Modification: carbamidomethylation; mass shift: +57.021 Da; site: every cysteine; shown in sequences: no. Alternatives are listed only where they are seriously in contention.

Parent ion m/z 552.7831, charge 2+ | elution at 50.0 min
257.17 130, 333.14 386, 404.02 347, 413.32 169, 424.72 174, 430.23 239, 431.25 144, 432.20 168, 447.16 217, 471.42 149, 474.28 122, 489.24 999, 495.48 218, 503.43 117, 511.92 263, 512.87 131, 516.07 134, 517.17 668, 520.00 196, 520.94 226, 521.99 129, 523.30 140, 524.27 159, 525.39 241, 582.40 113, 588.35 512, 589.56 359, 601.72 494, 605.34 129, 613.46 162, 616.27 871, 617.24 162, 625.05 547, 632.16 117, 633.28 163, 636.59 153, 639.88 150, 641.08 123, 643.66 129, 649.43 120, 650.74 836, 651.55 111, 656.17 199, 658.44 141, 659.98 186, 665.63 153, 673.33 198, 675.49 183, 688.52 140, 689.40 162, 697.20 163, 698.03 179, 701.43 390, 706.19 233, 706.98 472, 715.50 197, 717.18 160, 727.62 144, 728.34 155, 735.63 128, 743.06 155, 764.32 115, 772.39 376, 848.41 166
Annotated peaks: 257.17 is b2, 333.14 is y3, 404.02 is b3, 424.72 is y8++, 432.20 is y4, 474.28 is y9++, 489.24 is y5, 517.17 is b4, 588.35 is y6, 616.27 is b5, 617.24 is b5 iso1, 673.33 is b6, 701.43 is y7, 772.39 is b7, 848.41 is y8
Ranking: {"(+27.99)-EVM(+15.99)IVGVGEK": "90%"}
Modified residues: formylation on the N-terminus and oxidation on M3; Chemical formula: C47H81N11O17S; Intensity explained: 37%; Backbone bonds with an ion: 7 of 9; Source protein: ATP synthase F(1) complex subunit gamma, mitochondrial (Atp5f1c, Q91VR2); Protein positions: 127-136; Protein's organism: Mus musculus; Precursor neutral mass: 1103.552 Da

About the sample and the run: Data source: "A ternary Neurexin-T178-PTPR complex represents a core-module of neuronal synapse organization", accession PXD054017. The study's record names Mus musculus and Rattus norvegicus. Recorded for this sample: material: brain membrane fraction; treatment: affinity purification with anti-NXPH1; method: Orbitrap Elite, CID top10. Enzyme used for proteolysis: trypsin. Spectra were acquired by CID fragmentation. Fragments were measured at unit resolution, so match them within 0.5 m/z.